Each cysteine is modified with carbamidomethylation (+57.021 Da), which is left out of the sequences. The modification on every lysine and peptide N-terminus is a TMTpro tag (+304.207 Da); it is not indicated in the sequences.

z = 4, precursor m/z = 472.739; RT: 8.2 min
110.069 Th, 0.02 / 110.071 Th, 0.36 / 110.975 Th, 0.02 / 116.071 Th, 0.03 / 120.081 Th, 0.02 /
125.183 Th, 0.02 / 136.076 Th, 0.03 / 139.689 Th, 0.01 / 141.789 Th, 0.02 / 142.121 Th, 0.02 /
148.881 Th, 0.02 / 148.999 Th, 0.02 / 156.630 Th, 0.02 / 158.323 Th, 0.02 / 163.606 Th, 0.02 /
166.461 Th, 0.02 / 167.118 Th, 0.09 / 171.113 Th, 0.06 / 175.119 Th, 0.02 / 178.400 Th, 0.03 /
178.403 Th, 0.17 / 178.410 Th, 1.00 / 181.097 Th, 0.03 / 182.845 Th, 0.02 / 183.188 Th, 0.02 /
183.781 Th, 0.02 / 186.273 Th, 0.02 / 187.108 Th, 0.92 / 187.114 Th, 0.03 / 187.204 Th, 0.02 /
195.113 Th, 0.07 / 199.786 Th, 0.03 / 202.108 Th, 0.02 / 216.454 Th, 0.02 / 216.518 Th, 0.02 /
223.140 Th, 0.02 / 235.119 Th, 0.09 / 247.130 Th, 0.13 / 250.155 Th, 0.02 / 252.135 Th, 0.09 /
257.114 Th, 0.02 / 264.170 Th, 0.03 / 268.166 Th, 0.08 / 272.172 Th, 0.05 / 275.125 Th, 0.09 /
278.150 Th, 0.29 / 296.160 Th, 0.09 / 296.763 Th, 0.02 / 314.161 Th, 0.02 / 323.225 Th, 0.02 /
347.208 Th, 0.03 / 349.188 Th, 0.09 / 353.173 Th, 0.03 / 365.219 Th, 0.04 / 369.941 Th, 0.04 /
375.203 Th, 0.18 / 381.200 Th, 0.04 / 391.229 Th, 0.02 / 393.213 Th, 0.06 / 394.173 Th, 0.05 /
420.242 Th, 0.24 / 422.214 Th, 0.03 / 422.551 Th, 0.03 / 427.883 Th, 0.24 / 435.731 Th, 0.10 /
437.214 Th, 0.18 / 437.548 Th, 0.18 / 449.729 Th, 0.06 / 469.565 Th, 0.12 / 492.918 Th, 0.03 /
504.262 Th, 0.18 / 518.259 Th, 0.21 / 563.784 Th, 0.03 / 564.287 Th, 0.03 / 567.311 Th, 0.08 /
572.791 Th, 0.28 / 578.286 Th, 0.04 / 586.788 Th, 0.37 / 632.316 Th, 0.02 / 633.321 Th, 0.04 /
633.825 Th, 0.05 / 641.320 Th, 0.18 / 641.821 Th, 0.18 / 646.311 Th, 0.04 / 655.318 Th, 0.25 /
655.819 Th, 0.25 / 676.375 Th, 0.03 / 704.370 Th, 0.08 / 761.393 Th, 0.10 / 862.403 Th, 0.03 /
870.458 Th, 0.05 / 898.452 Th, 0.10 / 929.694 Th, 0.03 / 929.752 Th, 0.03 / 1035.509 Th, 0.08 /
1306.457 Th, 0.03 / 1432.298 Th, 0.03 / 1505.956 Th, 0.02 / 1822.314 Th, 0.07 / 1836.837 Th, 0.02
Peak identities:
187.108,y2 +PA
420.242,b1 +D
567.311,b2 +F
704.370,b3 +H
761.393,b4 +G
381.200,b4++
898.452,b5 +H
449.729,b5++
1035.509,b6 +H
518.259,b6++
586.788,b7++ +H
655.318,b8++ +H
437.214,b8+++
469.565,b9+++ +P
646.311,b8-H2O++
676.375,a3
870.458,a5
278.150,int. PPT-H2O
296.160,int. PPT
393.213,int. PPPT
110.071,imm. H
120.081,imm. F
437.548,b8+++ M+1
655.819,b8++ M+1
Putative IDs:
  DFHGHHHHPPPTPA (confidence 99%)
Modifications: only the fixed ones
Calculated monoisotopic mass: 1886.9249 Da
Explained intensity: 46%
Backbone bonds with an ion: 10 of 13
Precursor neutral mass: 1886.927 Da
Termini: one end was not made by the enzyme

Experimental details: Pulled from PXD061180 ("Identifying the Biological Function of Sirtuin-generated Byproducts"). The material is from Homo sapiens. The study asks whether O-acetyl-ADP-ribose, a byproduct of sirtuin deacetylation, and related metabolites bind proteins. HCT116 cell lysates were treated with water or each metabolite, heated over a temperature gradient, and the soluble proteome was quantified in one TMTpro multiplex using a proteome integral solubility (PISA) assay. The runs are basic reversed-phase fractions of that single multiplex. Conditions of this sample: strain: HCT116; material: cell lysate; extract: soluble fraction after 48-58 °C heat gradient; multiplexed treatments: water control, O-acetyl-ADP-ribose, ADP-ribose, nicotinamide, NAD, AMP (1 mM each). Proteins were subjected to digestion with trypsin. The fragmentation method was HCD, and the measurements were made on Orbitrap Fusion Lumos.